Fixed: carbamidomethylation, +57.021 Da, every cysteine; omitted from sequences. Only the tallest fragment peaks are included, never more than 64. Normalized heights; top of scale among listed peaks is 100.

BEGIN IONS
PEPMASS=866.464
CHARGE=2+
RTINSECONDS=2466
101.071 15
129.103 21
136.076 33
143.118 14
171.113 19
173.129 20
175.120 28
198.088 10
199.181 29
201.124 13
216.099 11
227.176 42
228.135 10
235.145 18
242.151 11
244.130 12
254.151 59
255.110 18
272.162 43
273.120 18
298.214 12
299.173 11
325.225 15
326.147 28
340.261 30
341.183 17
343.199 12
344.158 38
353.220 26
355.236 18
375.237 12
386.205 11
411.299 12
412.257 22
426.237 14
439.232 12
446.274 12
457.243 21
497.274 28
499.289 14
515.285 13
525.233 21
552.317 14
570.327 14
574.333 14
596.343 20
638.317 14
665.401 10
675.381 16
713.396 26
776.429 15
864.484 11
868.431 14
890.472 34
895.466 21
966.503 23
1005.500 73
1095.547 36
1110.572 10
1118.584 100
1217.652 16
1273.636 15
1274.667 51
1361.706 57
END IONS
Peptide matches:
1. VATVSGVIDNTTGAATVR, probability 99%
Modified residues: none
Chemical formula: C72H126N22O27
Share of listed intensity explained: 49%
Backbone bonds with an ion: 14 of 17
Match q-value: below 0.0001
Order taken from the database: V1-A2, G13-A14, T16-V17
Matched peaks:
175.120: y(1)
375.237: y(3)
446.274: y(4)
574.333: y(6)
675.381: y(7)
776.429: y(8)
890.472: y(9)
1005.500: y(10)
1118.584: y(11)
1217.652: y(12)
1274.667: y(13)
1361.706: y(14)
171.113: b(2)
272.162: b(3)
515.285: b(6)
254.151: b(3)-H2O
353.220: b(4)-H2O
497.274: b(6)-H2O
596.343: b(7)-H2O
143.118: a(2)
173.129: internal TV-CO
201.124: internal TV
244.130: internal VSG
343.199: internal VSGV
Probably co-isolated: NTQIYIQEETYVTK, charge 2, m/z 865.43; its peaks: b(2) 216.099, b(3) 344.158, b(4) 457.243, y(9) 1110.572, y(10) 1273.636

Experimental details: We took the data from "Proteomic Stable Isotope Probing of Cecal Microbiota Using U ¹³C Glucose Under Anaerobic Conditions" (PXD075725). Sample conditions: organism: mouse cecal microbiota; treatment: 100% U-13C glucose labelling; medium: deoxygenated M9 medium with 0.3 g/L sodium thioglycolate; setting: anaerobic incubation. Digest: trypsin. Fragmentation was carried out by HCD, with Orbitrap Fusion Lumos as the instrument.